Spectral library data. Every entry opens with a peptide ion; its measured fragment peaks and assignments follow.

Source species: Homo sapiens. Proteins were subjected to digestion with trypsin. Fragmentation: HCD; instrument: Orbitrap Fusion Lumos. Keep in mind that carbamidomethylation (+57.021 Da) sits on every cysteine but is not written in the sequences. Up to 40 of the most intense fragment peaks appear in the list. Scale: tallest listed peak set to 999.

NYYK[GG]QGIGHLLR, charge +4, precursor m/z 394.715
BEGIN PEAKS
136.066: 100
136.075: 999 immonium Y
141.101: 104
143.118: 181
146.060: 119
146.623: 100
147.112: 91
175.119: 349 y1
178.208: 489
178.227: 265
181.099: 97
192.163: 92
197.037: 88
244.166: 175
250.118: 374 a2
269.676: 243 y4(2+)
288.203: 193 y2
298.185: 277 y5(2+)
308.171: 158 internal-IGH
333.193: 182
351.194: 351
370.200: 206
370.533: 278
383.244: 194 y7(2+)
388.880: 647
400.232: 122
401.287: 541 y3
438.266: 130
438.760: 415 y8-NH3(2+)
458.233: 123
479.269: 163
526.789: 186
538.345: 191 y4
555.297: 146
595.370: 607 y5
765.479: 328 y7
END PEAKS
ID confidence: high

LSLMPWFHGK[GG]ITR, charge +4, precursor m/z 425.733
BEGIN PEAKS
148.965: 146
159.091: 353 immonium W
169.133: 326
173.128: 978 a2
175.119: 266 y1
178.207: 999
178.227: 898
201.123: 852 b2
212.102: 251
229.102: 204 internal-MP
256.143: 401 internal-PW-CO
259.141: 208 y2-NH3
284.141: 671 internal-PW
324.180: 238
384.728: 299
413.239: 803 y6(2+)
469.258: 259
486.771: 388 y7(2+)
579.816: 446 y8(2+)
628.343: 596 y9(2+)
688.412: 955 y5
825.466: 782 y6
972.535: 772 y7
END PEAKS
ID confidence: high

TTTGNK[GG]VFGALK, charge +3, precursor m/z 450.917
BEGIN PEAKS
120.080: 316 immonium F
126.175: 82
129.065: 106 internal-GA
129.102: 649 y1-H2O
130.086: 648 y1-NH3
136.075: 401
141.102: 140
147.112: 461 y1
157.097: 254
159.076: 136 internal-TG
173.127: 137
175.107: 654 a2
178.213: 868
183.114: 138
185.092: 164 b2-H2O
197.129: 103
201.122: 141
203.102: 249 b2
213.160: 137
242.151: 117 internal-GAL
249.160: 762
260.197: 395 y2
276.135: 314 internal-FGA
277.155: 601
332.742: 131
388.256: 494 y4
441.232: 131
524.289: 193
535.324: 999 y5
557.299: 125
587.327: 143
589.896: 142
598.315: 167
601.813: 140
634.392: 540 y6
688.395: 192
746.453: 189
867.016: 128
876.521: 159 y7
END PEAKS
ID confidence: high

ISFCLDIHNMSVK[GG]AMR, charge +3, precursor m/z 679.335
BEGIN PEAKS
173.128: 308 a2
178.205: 606
178.225: 999
201.123: 277 b2
479.270: 180
586.343: 180
594.295: 316 y9(2+)
599.320: 158
651.355: 196
727.927: 164
751.245: 169
756.453: 221
764.893: 312 y12(2+)
805.435: 164 y6
844.904: 429 y13(2+)
869.538: 295
918.443: 577 y14(2+)
936.480: 201 y7
961.957: 987 y15(2+)
1050.519: 469 y8
1187.577: 503 y9
1314.991: 191
END PEAKS
ID confidence: high